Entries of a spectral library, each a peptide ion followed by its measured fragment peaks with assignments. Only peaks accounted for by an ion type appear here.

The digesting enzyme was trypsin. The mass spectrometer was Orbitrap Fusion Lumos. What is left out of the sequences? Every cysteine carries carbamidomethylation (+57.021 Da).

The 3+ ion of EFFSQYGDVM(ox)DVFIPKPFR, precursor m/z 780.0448
101.070	53	imm(Q)
104.053	136	imm(M)
120.081	581	imm(F)
136.075	56	imm(Y)
175.118	85	y1
216.098	92	internal SQ
249.123	368	a2
259.107	62	b2-H2O
277.118	224	b2
336.119	57	internal YGD
362.135	55	internal DVM(ox)
419.238	254	y3
547.333	40	y4
627.359	44	y5-NH3
644.386	999	y5
757.469	176	y6
904.537	310	y7
986.590	88	y8-NH3
1003.603	150	y8
1118.633	187	y9
1201.663	67	y10-CH4SO
1265.678	44	y10
1536.786	146	y13
1699.849	92	y14
Probability: 99%

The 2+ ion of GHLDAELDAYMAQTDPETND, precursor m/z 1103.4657
110.071	52	imm(H)
136.075	90	imm(Y)
167.094	50	a2
185.091	48	internal DP-CO
195.088	328	b2
199.107	212	internal PE-CO
200.102	75	internal AQ
213.086	102	internal DP
216.097	242	internal TN
227.102	536	internal PE
231.061	65	y2-NH3
248.087	149	y2
300.153	77	internal LDA
308.171	225	b3
310.139	157	internal PET-H2O
327.128	84	internal QTD-H2O
328.150	391	internal PET
332.108	173	y3-NH3
342.129	161	internal DPE
345.139	63	internal QTD
349.134	335	y3
423.198	212	b4
429.197	75	internal LDAE
466.238	65	a5
494.235	229	b5
557.219	293	y5-H2O
558.204	534	y5-NH3
575.230	999	y5
595.283	103	a6
605.266	77	b6-H2O
623.277	525	b6
673.227	74	y6-NH3
690.256	71	y6
708.370	69	a7
736.362	333	b7
833.376	105	b8-H2O
851.388	468	b8
894.434	99	a9
901.348	62	y8-H2O
904.413	116	b9-H2O
922.424	718	b9
1057.490	139	a10
1067.478	93	b10-H2O
1085.488	692	b10
1198.518	52	b11-H2O
1216.528	390	b11
1287.564	302	b12
1415.620	130	b13
1631.695	135	b15
Probability: 99%

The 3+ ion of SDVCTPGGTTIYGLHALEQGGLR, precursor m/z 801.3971
110.071	34	imm(H)
133.043	89	imm(C(cam))
175.071	38	a2
175.119	41	y1
203.066	136	b2
212.103	37	internal PGG
234.090	55	internal CT-CO
260.105	52	internal VC
262.084	53	internal CT
284.124	37	b3-H2O
302.134	180	b3
313.150	81	internal TPGG
361.151	31	internal VCT
402.244	47	y4
414.198	64	internal PGGTT
462.163	35	b4
490.768	37	y9 2+
527.281	54	internal PGGTTI
530.305	105	y5
659.345	118	y6
772.431	174	y7
843.465	381	y8
980.525	465	y9
1093.607	113	y10
1150.631	517	y11
1296.672	45	y12-NH3
1313.694	716	y12
1426.778	165	y13
1527.828	101	y14
1742.916	208	y17
1839.968	999	y18
1924.003	62	y19-NH3
1941.010	162	y19
Probability: 99%

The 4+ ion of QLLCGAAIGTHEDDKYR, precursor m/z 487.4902
101.070	33	a1
102.054	44	imm(E)
110.071	93	imm(H)
129.065	41	internal GA
133.043	56	imm(C(cam))
136.075	114	imm(Y)
175.119	86	y1
214.155	74	a2
218.059	38	internal CG
224.138	43	b2-H2O
242.149	42	b2
289.096	74	internal CGA
291.155	77	y4 2+
296.135	31	internal GTH
355.232	33	b3
360.133	32	internal CGAA
466.277	149	y3
572.285	91	b5
581.306	80	y4
625.311	108	b6-H2O
643.323	45	b6
714.357	31	b7
825.373	274	y6
962.429	554	y7
985.514	58	b10
1063.474	148	y8
1102.484	179	y9-H2O
1120.500	999	y9
1215.574	83	y10-H2O
1233.585	406	y10
1304.621	370	y11
1375.665	101	y12
1432.678	161	y13
1592.712	66	y14
Probability: 99%

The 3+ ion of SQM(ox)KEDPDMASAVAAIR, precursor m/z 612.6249
104.053	222	imm(M)
175.118	312	y1
216.098	210	b2
240.135	91	internal SAV-H2O
242.151	99	internal AVA
258.145	214	internal SAV
271.178	92	y2-NH3
359.240	150	y3
430.276	636	y4
529.345	603	y5
600.383	445	y6
687.413	999	y7
735.296	255	b6
758.450	583	y8
947.376	531	b8
Probability: 99%